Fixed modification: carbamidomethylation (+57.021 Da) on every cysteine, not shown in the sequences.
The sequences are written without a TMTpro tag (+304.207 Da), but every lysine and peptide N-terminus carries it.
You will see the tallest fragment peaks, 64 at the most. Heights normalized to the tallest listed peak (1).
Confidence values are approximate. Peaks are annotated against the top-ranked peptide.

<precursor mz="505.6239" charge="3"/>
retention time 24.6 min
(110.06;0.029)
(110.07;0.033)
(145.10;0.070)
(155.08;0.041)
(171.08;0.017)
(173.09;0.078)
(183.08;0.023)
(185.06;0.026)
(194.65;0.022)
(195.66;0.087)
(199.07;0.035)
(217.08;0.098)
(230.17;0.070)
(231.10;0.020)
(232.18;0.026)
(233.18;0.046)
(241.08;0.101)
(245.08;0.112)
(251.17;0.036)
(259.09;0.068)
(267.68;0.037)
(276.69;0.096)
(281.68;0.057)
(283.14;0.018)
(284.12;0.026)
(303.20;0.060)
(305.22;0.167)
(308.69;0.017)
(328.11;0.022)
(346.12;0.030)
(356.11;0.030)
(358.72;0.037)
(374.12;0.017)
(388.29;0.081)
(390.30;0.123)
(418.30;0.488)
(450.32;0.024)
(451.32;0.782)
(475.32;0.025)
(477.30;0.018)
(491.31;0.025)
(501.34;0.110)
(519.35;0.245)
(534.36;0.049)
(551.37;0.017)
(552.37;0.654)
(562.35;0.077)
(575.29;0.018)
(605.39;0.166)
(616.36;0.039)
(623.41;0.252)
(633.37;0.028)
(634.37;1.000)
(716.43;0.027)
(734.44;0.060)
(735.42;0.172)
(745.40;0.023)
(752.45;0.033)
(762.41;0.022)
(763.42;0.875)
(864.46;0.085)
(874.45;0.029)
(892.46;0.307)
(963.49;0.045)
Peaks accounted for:
451.32 → y1 +K
552.37 → y2 +T
276.69 → y2(2+)
623.41 → y3 +A
752.45 → y4 +E
418.30 → b1 +I
519.35 → b2 +T
634.37 → b3 +D
763.42 → b4 +E
892.46 → b5 +E
963.49 → b6 +A
534.36 → y2-18
267.68 → y2-18(2+)
605.39 → y3-18
303.20 → y3-18(2+)
734.44 → y4-18
735.42 → y4-17
864.46 → y5-17
501.34 → b2-18
616.36 → b3-18
745.40 → b4-18
874.45 → b5-18
390.30 → a1
145.10 → AT-28 internal
155.08 → AT-18 internal
173.09 → AT internal
199.07 → TD-18 internal
217.08 → TD internal
231.10 → EE-28 internal
241.08 → EE-18 internal
245.08 → DE internal
259.09 → EE internal
328.11 → TDE-18 internal
346.12 → TDE internal
356.11 → DEE-18 internal
374.12 → DEE internal
305.22 → cleaved tag
Putative peptide: ITDEEATK (confidence 99%)
Modified residues: only the fixed ones; Elemental formula: C53[13C]14H113N11[15N]4O23; Theoretical neutral mass: 1513.8485 Da; Intensity explained: 88%; Bond coverage: 7 of 7; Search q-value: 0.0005; Source protein: ATP-dependent 6-phosphofructokinase, muscle type (PFKM, P08237); Observed mass: 1513.850 Da

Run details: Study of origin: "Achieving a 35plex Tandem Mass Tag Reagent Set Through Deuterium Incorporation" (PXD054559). The sample comes from Homo sapiens. The sample: material: cells. Digestion of the proteins employed trypsin. The technique used to fragment the peptides was HCD.